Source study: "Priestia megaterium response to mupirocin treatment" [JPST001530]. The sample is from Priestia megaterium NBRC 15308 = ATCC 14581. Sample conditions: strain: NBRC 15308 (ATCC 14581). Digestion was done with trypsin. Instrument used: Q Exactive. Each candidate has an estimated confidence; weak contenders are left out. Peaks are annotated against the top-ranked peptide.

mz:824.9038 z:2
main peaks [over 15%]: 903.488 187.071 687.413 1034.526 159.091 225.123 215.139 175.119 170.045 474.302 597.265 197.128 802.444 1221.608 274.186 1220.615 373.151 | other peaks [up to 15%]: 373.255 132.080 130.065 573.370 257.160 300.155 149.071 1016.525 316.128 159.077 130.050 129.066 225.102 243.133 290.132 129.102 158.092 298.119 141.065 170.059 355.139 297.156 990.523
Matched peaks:
| m/z | ion |
|---|---|
| 175.119 | y1 +R |
| 274.186 | y2 +V |
| 373.255 | y3 +V |
| 474.302 | y4 +T |
| 573.370 | y5 +V |
| 687.413 | y6 +N |
| 802.444 | y7 +D |
| 903.488 | y8 +T |
| 1034.526 | y9 +M |
| 1220.615 | y10 +W |
| 243.133 | b2 +EL |
| 300.155 | b3 +G |
| 158.092 | y1-17 |
| 257.160 | y2-17 |
| 1016.525 | y9-18 |
| 225.123 | b2-18 |
| 597.265 | b5-18 |
| 215.139 | a2 |
| 159.077 | int. GE-28 |
| 187.071 | int. GE |
| 298.119 | int. EW-18 |
| 316.128 | int. EW |
| 355.139 | int. GEW-18 |
| 373.151 | int. GEW |
| 159.091 | immonium W |
Best candidate: ELGEWMTDNVTVVR (confidence 0.99)
PTMs: none
Precursor error: +0.2 ppm
Share of listed intensity explained: 83%
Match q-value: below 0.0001
Source protein: succinate dehydrogenase (sdhA, A0A0B6AK92)
Location: 454-467
Species: Priestia megaterium